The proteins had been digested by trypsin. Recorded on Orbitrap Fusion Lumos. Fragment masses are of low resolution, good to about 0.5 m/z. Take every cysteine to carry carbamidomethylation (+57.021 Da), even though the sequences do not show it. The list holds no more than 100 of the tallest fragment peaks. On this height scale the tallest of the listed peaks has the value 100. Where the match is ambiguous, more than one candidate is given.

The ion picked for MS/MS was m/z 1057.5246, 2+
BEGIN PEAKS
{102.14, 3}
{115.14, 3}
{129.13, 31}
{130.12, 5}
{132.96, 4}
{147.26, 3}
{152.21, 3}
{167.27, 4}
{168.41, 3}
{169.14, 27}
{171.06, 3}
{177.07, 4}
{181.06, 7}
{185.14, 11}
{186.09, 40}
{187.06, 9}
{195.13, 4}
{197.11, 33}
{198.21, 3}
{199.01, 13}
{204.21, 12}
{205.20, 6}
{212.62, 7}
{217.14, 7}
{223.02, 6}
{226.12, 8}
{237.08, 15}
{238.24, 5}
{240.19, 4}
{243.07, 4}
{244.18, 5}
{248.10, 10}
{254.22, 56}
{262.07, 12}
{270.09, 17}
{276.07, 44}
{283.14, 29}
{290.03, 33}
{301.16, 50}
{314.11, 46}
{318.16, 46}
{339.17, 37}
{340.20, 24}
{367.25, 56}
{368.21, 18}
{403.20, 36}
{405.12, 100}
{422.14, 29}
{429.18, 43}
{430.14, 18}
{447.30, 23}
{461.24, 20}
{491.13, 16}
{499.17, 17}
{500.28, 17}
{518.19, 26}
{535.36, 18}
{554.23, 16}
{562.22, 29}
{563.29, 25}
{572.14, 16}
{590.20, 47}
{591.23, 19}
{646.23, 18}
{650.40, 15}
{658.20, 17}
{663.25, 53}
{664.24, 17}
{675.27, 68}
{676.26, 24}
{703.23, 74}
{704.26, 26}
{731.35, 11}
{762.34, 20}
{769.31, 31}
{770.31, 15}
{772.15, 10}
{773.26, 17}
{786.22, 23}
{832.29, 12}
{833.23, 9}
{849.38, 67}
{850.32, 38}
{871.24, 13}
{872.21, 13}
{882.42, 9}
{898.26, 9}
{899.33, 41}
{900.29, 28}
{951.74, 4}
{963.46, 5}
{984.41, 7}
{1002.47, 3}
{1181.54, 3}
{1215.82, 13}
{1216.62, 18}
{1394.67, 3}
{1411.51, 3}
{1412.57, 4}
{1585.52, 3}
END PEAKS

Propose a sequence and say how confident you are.
GKDCEIPVPVGISVTDENGK [firm, 99%]

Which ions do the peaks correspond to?
129.13 is y1-H2O | 147.26 is y1 | 169.14 is b2-NH3 | 186.09 is b2 | 204.21 is y2 | 283.14 is b3-H2O | 301.16 is b3 | 318.16 is y3 | 429.18 is y4-H2O | 447.30 is y4 | 461.24 is b4 | 562.22 is y5 | 572.14 is b5-H2O | 590.20 is b5 | 591.23 is b5 M+1 | 646.23 is y6-NH3 | 663.25 is y6 | 664.24 is y6 M+1 | 675.27 is a6 | 703.23 is b6 | 704.26 is b6 M+1 | 762.34 is y7 | 832.29 is y8-NH3 | 849.38 is y8 | 850.32 is y8 M+1 | 882.42 is b8-NH3 | 899.33 is b8 | 900.29 is b8 M+1 | 984.41 is b19++ | 1002.47 is y10-NH3 | 1394.67 is y14-NH3

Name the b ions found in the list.
b2, b3, b4, b5, b6, b8 and b19.